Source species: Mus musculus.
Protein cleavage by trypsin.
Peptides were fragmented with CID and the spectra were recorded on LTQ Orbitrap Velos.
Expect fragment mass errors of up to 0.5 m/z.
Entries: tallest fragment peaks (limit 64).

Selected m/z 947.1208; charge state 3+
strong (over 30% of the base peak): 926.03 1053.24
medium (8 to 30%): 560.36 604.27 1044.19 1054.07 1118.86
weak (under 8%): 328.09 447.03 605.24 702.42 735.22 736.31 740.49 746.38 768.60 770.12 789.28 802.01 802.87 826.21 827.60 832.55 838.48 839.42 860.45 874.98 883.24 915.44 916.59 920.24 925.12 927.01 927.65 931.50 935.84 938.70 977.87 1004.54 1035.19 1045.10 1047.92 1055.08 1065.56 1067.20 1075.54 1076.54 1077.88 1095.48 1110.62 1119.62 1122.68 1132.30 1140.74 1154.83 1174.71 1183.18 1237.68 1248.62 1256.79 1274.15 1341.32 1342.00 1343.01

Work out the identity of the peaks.
y3 560.36; y7 1065.56; y9 2+ 768.60; y13 2+ 1004.54; y14 2+ 1053.24; y15 2+ 1118.86; y16 2+ 1183.18; y17 2+ 1256.79; b2 328.09; b4 604.27; b5 735.22; b8 1075.54; b16 2+ 1140.74; y14-H2O 2+ 1044.19; b4 13C 605.24

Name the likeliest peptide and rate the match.
1. C[Nethylmaleimide]VFEMPNENDK[TMT6plex]LNDM[Oxidation]EPSK[TMT6plex] | near certain

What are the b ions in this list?
b2, b4, b5, b8 and b16.

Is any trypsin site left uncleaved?
Missed sites: 1, after K11.

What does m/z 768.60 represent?
m/z 768.60 is identified as y9 2+, representing the last 9 residues (KLNDMEPSK), charge 2+.

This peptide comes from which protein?
Vesicle-associated membrane protein-associated protein A (Vapa, Q9WV55), residues 128 to 146.